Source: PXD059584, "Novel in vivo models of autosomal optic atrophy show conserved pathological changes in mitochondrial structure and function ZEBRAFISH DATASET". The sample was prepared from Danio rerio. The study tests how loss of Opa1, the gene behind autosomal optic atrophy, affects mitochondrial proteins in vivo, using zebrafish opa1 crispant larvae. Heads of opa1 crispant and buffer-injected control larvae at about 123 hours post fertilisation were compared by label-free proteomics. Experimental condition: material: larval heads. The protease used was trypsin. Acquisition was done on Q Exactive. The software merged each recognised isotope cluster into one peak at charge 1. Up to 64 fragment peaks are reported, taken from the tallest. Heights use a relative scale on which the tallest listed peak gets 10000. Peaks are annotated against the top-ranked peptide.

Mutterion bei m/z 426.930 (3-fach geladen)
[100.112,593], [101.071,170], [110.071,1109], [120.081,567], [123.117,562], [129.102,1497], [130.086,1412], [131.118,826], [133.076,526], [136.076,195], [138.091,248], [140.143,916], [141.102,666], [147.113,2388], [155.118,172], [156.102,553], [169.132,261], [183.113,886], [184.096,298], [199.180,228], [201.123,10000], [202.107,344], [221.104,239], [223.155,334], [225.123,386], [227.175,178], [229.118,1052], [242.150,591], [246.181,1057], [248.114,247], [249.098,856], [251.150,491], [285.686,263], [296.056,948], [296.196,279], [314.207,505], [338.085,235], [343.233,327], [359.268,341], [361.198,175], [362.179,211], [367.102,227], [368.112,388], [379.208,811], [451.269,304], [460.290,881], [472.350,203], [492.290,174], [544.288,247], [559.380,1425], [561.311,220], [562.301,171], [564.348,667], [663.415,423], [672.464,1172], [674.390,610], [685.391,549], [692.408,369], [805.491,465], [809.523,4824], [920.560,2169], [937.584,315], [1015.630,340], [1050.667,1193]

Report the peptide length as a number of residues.
Number of residues: 11.

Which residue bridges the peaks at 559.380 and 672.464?
Observed difference: 113.084. Matching residue: leucine or isoleucine (L/I). Residue mass: 113.084.

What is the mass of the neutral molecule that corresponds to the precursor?
It is 1277.768 Da, since (m/z − 1.00728) × 3 gives that value.

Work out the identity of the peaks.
{"147.113": "y1", "246.181": "y2", "359.268": "y3", "472.350": "y4", "559.380": "y5", "672.464": "y6", "809.523": "y7", "937.584": "y8", "1050.667": "y9", "229.118": "b2", "129.102": "y1-H2O", "130.086": "y1-NH3", "920.560": "y8-NH3", "460.290": "y8-H2O^2", "201.123": "a2", "314.207": "a3", "199.180": "LL-CO internal", "223.155": "HI-CO internal", "227.175": "LL internal", "242.150": "LQ internal", "251.150": "HI internal", "379.208": "LQH internal", "451.269": "HISL internal", "492.290": "LLQH internal", "101.071": "immonium Q", "110.071": "immonium H"}

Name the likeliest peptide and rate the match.
1. DLLQHISLLVK [0.99]

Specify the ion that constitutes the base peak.
Ion a2 is the peak at m/z 201.123: the first 2 residues (DL), charge 1+, minus CO.

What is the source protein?
Carboxyl-terminal PDZ ligand of neuronal nitric oxide synthase protein (nos1apa, A0A8M9QB59), residues 331 to 341.

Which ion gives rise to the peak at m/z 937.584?
The peak at m/z 937.584 is assigned to y8, which represents the last 8 residues (QHISLLVK), charge 1+.